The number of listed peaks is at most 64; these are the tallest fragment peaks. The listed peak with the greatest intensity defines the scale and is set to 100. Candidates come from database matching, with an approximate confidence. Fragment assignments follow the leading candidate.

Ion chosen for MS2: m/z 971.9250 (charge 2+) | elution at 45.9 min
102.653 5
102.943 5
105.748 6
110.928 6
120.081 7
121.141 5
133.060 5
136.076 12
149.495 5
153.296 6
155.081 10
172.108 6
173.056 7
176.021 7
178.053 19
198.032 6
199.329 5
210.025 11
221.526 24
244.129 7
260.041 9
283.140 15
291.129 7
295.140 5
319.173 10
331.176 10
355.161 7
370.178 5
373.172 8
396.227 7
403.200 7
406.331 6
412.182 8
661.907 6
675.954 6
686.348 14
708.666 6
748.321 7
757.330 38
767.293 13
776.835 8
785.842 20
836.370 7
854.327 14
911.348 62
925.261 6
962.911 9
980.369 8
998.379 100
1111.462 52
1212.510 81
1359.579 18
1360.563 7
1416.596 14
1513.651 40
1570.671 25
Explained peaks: 319.173: y(3) | 767.293: y(6) | 854.327: y(7) | 911.348: y(8) | 998.379: y(9) | 1111.462: y(10) | 1212.510: y(11) | 1359.579: y(12) | 1416.596: y(13) | 1513.651: y(14) | 757.330: y(14) 2+ | 1570.671: y(15) | 785.842: y(15) 2+ | 836.370: y(16) 2+ | 173.056: b(2) | 373.172: b(4) | 980.369: y(9)-H2O | 748.321: y(14)-H2O 2+ | 776.835: y(15)-H2O 2+ | 355.161: b(4)-H2O | 412.182: b(5)-H2O | 244.129: a(3) | 962.911: p-H2O 2+ | 155.081: GP internal | 403.200: PGFT internal | 120.081: immonium F
Likeliest peptide: DGVTGPGFTLSGSC(+57.02)C(+57.02)QGSR (confident)
Chemical formula: C77H123N25O30S2 | Share of listed intensity explained: 71% | Source protein: Ly6/PLAUR domain-containing protein 3 (LYPD3, O95274) | Precursor neutral mass: 1941.835 Da

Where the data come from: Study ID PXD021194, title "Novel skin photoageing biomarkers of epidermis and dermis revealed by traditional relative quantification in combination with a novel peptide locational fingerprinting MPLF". The sample was obtained from Homo sapiens. The sample: material: skin epidermis. Proteins were cut into peptides with trypsin. Note that the data were acquired on Q Exactive with HCD fragmentation.